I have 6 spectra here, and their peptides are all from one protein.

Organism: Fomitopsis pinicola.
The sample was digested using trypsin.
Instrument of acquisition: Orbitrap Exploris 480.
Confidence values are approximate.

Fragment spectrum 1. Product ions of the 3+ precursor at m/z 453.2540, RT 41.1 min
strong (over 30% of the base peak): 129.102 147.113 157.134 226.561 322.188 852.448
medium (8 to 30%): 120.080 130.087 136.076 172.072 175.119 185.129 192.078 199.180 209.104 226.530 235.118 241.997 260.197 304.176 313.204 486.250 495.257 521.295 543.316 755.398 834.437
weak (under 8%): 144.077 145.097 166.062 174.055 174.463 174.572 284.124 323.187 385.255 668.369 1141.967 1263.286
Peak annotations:
  147.113 y1 +K
  260.197 y2 +I
  521.295 y5 +SSS
  668.369 y6 +F
  755.398 y7 +S
  852.448 y8 +P
  495.257 y9^2 +H
  185.129 b2 +AL
  129.102 y1-H2O
  130.087 y1-NH3
  834.437 y8-H2O
  486.250 y9-H2O^2
  157.134 a2
  209.104 internal-AH
  235.118 internal-HP
  322.188 internal-LAH
  120.080 immonium F
Top candidate: ALLAHPSFSSSIK - very high

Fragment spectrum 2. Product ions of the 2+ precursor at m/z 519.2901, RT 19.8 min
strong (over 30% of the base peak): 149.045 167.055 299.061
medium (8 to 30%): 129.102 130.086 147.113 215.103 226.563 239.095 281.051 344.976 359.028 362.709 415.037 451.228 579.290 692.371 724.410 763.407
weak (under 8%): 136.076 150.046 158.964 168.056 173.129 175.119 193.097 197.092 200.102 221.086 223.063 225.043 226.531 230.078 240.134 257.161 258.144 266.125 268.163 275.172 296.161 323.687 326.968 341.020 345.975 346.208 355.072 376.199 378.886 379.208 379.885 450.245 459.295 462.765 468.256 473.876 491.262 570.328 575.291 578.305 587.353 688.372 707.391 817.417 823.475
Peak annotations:
  147.113 y1 +K
  275.172 y2 +Q
  346.208 y3 +A
  459.295 y4 +I
  587.353 y5 +Q
  724.410 y6 +H
  362.709 y6^2
  823.475 y7 +V
  462.765 y8^2 +T
  215.103 b2 +(ac)-AT
  451.228 b4 +VH
  579.290 b5 +Q
  692.371 b6 +I
  763.407 b7 +A
  129.102 y1-H2O
  130.086 y1-NH3
  257.161 y2-H2O
  258.144 y2-NH3
  570.328 y5-NH3
  707.391 y6-NH3
  197.092 b2-H2O
  296.161 b3-H2O
  379.208 internal-HQI
  450.245 internal-HQIA
Top candidate: (ac)-ATVHQIAQK - very high

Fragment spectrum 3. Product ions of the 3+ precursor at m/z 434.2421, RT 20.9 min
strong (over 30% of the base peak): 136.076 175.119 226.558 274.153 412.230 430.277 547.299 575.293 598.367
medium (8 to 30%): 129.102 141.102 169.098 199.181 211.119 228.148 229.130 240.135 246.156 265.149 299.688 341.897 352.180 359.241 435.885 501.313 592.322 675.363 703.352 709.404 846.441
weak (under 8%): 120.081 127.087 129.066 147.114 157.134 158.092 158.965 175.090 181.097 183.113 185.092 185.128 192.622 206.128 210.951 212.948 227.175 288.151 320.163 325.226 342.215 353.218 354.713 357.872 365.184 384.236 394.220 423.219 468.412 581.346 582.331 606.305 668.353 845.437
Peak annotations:
  175.119 y1 +R
  246.156 y2 +A
  359.241 y3 +I
  430.277 y4 +A
  501.313 y5 +A
  598.367 y6 +P
  299.688 y6^2
  228.148 b2 +AR
  412.230 b4 +PS
  575.293 b5 +Y
  288.151 b5^2
  703.352 b6 +Q
  352.180 b6^2
  158.092 y1-NH3
  229.130 y2-NH3
  342.215 y3-NH3
  581.346 y6-NH3
  709.404 y7-NH3
  211.119 b2-NH3
  394.220 b4-H2O
  384.236 a4
  547.299 a5
  141.102 internal-PA-CO
  157.134 internal-AI-CO
  169.098 internal-PA
  185.092 internal-PS
  185.128 internal-AI
  240.135 internal-PAA
  353.218 internal-PAAI
  136.076 immonium Y
Top candidate: ARPSYQPAAIAR - very high

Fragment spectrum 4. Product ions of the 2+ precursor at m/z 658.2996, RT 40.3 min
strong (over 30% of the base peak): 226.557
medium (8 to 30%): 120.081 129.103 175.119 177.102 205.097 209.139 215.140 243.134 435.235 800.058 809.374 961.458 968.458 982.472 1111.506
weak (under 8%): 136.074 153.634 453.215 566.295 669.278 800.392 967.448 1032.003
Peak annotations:
  175.119 y1 +R
  453.215 y3 +YD
  566.295 y4 +L
  809.374 y6 +NE
  967.448 y8 +GT
  1111.506 y10 +GS
  205.097 b2 +GF
  177.102 a2
  120.081 immonium F
  136.074 immonium Y
  968.458 y8+i
Top candidate: GFGSGTNELYDR - very high

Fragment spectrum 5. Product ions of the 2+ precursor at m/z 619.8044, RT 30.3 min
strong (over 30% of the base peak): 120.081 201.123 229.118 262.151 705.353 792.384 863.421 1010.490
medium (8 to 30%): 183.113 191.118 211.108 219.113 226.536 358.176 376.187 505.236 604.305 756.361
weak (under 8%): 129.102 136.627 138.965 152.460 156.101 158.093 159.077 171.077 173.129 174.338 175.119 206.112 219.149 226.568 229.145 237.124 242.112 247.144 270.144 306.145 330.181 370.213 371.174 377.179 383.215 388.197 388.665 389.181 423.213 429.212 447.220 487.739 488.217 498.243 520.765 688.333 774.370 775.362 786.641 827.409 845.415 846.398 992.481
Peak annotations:
  175.119 y1 +R
  262.151 y2 +S
  377.179 y3 +D
  505.236 y4 +Q
  604.305 y5 +V
  705.353 y6 +T
  792.384 y7 +S
  863.421 y8 +A
  1010.490 y9 +F
  229.118 b2 +EV
  376.187 b3 +F
  447.220 b4 +A
  158.093 y1-NH3
  774.370 y7-H2O
  775.362 y7-NH3
  846.398 y8-NH3
  423.213 y8-H2O^2
  992.481 y9-H2O
  211.108 b2-H2O
  358.176 b3-H2O
  429.212 b4-H2O
  201.123 a2
  159.077 internal-AS
  191.118 internal-FA-CO
  219.113 internal-FA
  219.149 internal-VF-CO
  247.144 internal-VF
  306.145 internal-FAS
  120.081 immonium F
Top candidate: EVFASTVQDSR - very high

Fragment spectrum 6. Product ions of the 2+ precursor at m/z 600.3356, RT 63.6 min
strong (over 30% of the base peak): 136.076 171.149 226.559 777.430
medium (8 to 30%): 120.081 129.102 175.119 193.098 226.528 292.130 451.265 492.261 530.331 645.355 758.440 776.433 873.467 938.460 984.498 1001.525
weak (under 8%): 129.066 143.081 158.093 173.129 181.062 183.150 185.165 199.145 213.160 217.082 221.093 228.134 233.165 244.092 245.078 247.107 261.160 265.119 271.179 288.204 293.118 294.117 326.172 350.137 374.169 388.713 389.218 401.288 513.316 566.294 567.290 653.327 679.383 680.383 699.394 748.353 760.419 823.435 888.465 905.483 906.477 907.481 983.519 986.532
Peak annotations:
  175.119 y1 +R
  288.204 y2 +L
  401.288 y3 +I
  530.331 y4 +E
  645.355 y5 +D
  758.440 y6 +I
  873.467 y7 +D
  1001.525 y8 +Q
  199.145 b2 +VV
  158.093 y1-NH3
  271.179 y2-NH3
  983.519 y8-H2O
  984.498 y8-NH3
  492.261 y8-H2O^2
  171.149 a2
Top candidate: VVQDIDEILR - very high
Probably mixed in: AGYEPLDYIR (2+), giving b2 129.066, b3 292.130, y3 451.265, y4 566.294, y6 776.433

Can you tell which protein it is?
Methyltransferase type 11 domain-containing protein (FOMPIDRAFT_1021214, S8G7U6, Fomitopsis schrenkii).

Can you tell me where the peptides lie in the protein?
ATVHQIAQK (2-10), GFGSGTNELYDR (11-22), ARPSYQPAAIAR (23-34), ALLAHPSFSSSIK (60-72), EVFASTVQDSR (85-95), VVQDIDEILR (235-244).

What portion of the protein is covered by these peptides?
They cover 67 of 273 residues (25%).